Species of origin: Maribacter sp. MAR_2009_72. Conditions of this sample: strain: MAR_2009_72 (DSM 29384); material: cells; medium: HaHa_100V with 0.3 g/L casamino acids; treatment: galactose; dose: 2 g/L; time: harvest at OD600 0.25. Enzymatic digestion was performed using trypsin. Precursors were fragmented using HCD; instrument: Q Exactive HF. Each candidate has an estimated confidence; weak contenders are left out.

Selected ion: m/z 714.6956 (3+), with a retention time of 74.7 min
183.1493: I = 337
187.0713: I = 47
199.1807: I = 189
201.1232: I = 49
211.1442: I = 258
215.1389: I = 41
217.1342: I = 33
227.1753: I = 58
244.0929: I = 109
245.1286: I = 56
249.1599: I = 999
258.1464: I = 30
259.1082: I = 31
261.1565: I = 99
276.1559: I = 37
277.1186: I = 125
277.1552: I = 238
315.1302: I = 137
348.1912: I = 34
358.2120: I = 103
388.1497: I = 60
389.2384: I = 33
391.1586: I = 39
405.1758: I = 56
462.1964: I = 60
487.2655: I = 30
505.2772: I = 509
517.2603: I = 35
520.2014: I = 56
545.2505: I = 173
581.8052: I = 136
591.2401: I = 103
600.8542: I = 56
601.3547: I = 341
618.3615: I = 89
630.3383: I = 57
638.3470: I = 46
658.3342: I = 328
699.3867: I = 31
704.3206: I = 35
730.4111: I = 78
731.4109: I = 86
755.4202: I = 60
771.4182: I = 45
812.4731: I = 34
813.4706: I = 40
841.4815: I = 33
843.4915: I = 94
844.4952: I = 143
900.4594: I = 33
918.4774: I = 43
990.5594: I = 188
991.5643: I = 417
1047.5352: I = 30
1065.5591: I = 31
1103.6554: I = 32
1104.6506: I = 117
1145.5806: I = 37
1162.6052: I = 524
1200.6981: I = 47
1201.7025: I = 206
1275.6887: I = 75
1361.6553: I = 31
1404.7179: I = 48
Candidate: YIADQFEIPFYHIPFNK [firm]
Chemical formula: C106H144N22O26; Precursor mass error: +1.3 ppm; Matched intensity: 51%; Bonds covered: 11 of 16; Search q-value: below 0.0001; Observed mass: 2141.065 Da
Peak assignments:
- a2, 249.16
- y9, 1162.61
- y4, 505.28
- PFYHI internal, 658.33
- b2, 277.16
- PFYH internal, 545.25
- ADQ internal, 315.13
- y9++, 581.81
- IPF internal, 358.21
- y2, 261.16
- y5, 618.36
- y10, 1275.69
- ADQF internal, 462.20
- y6, 755.42
- QFE internal, 405.18
- DQFE internal, 520.20
- y11, 1404.72
- y10++, 638.35
- y7, 918.48
- DQF internal, 391.16
- y9-NH3, 1145.58
- b3, 348.19
- y8, 1065.56
- y4-H2O, 487.27
Probable second peptide in the scan: LIPLFINNIIEK [z=2] - b2 227.18, y2 276.16, y3 389.24, y6 730.41, y7 843.49, y8 990.56, y10 1200.70